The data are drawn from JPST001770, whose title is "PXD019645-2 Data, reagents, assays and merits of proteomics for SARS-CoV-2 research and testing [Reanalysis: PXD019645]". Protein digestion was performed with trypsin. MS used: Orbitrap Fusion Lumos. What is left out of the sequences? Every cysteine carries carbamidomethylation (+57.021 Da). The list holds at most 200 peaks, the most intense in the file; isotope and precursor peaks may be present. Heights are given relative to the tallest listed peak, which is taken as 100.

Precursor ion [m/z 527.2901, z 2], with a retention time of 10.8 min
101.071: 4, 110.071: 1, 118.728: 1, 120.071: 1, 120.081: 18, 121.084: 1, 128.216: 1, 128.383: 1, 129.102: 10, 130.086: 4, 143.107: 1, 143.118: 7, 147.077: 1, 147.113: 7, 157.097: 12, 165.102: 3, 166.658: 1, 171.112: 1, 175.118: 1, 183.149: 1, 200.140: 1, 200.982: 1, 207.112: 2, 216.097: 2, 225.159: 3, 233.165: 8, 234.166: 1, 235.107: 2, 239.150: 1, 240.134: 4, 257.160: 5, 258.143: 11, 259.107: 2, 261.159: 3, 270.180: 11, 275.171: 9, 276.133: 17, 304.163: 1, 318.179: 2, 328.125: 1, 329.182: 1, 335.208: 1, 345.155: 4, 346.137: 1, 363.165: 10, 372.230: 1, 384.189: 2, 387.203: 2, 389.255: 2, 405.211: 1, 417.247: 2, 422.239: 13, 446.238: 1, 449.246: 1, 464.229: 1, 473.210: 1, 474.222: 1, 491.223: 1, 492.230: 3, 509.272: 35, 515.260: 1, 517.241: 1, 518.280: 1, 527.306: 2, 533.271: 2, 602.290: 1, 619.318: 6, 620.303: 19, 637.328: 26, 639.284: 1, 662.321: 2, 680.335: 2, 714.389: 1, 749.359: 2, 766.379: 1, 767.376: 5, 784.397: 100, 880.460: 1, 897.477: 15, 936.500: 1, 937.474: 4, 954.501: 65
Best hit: VGIFQSFQK
Estimated probability: 99%
Competing matches: nothing close
Modifications: none; Formula: C50H76N12O13; Monoisotopic mass: 1052.5655 Da; Precursor mass error: +0.2 ppm; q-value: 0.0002; Neutral mass: 1052.566 Da; Order not fixed by the main ion series: none
Assigned peaks:
147.113 → y1
275.171 → y2
422.239 → y3
509.272 → y4
637.328 → y5
784.397 → y6
897.477 → y7
449.246 → y7^2
954.501 → y8
157.097 → b2
270.180 → b3
417.247 → b4
130.086 → y1-17
257.160 → y2-18
258.143 → y2-17
405.211 → y3-17
619.318 → y5-18
620.303 → y5-17
766.379 → y6-18
767.376 → y6-17
384.189 → y6-17^2
880.460 → y7-17
936.500 → y8-18
937.474 → y8-17
129.102 → a2
389.255 → a4
518.280 → precursor-18^2
143.118 → internal GI-28
171.112 → internal GI
207.112 → internal SF-28
216.097 → internal QS
233.165 → internal IF-28
235.107 → internal SF
261.159 → internal IF
276.133 → internal FQ
318.179 → internal GIF
345.155 → internal FQS-18
363.165 → internal FQS
446.238 → internal GIFQ
491.223 → internal QSFQ
101.071 → Imm-Q
120.081 → Imm-F
121.084 → Imm-F 13C
234.166 → internal IF-28 13C